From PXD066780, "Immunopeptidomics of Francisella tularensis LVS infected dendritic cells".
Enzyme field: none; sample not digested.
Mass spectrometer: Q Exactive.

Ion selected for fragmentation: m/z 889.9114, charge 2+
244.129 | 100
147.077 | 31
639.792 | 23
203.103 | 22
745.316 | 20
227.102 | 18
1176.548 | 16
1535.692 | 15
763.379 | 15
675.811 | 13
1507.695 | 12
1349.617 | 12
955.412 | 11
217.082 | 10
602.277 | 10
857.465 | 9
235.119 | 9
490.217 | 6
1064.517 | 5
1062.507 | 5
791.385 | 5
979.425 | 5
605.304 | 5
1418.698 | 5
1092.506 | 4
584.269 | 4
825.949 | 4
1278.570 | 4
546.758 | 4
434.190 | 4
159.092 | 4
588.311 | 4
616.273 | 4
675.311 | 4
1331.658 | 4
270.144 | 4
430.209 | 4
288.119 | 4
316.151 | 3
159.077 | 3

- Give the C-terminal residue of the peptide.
  Q, glutamine.

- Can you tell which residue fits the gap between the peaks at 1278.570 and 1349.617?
  Peak-to-peak difference 71.047; matches alanine (A), residue mass 71.037.

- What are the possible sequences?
  #1 SEVYHEPHIADAWPQ (prob. 99%)

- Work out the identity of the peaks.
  [(147.08, "y1"), (244.13, "y2"), (430.21, "y3"), (217.08, "b2"), (316.15, "b3"), (616.27, "b5"), (745.32, "b6"), (979.43, "b8"), (490.22, "b8++"), (1092.51, "b9"), (546.76, "b9++"), (1278.57, "b11"), (639.79, "b11++"), (1349.62, "b12"), (675.31, "b12++"), (1535.69, "b13"), (227.10, "y2-NH3"), (1064.52, "a9"), (1507.70, "a13"), (235.12, "internal PH"), (605.30, "internal PHIADA"), (159.09, "W immonium")]

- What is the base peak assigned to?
  Peak at m/z 244.129, assigned y2: the last 2 residues (PQ), charge 1+.